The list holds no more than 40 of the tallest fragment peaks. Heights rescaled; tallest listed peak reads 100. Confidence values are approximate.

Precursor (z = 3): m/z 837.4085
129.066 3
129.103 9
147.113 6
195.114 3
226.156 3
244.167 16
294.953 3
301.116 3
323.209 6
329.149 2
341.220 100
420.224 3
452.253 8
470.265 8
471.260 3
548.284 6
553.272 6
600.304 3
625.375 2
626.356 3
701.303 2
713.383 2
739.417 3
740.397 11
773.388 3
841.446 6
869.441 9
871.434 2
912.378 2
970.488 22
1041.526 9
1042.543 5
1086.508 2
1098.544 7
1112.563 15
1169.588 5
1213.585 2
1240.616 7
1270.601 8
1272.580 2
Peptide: KAAAEELQEAAGAGDGATENGVQ(deam)PPK - leaning, 80% or KAAAEELQEAAGAGDGATEN(deam)GVQPPK - doubtful, 15%
The doubt is over which residue is modified.
From protein: Ribosome production factor 1 (RPF1, Q9H9Y2)
Organism: Homo sapiens
Neutral mass: 2509.204 Da
Matched peaks (first sequence):
- 129.066: int AG
- 129.103: y1-H2O
- 147.113: y1
- 195.114: int PP
- 226.156: y2-H2O
- 244.167: y2
- 301.116: int ENG
- 323.209: y3-H2O
- 329.149: int QEA
- 341.220: y3
- 452.253: y4-H2O
- 470.265: y4
- 471.260: b5
- 600.304: b6
- 626.356: y6
- 713.383: b7
- 740.397: y7
- 841.446: b8
- 869.441: y8
- 970.488: b9
- 1041.526: b10
- 1098.544: y11
- 1112.563: b11
- 1169.588: b12
- 1213.585: y12
- 1240.616: b13
- 1270.601: y13

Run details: Organism of origin: Homo sapiens. Digestion enzyme: trypsin. For these spectra the fragmentation method was HCD.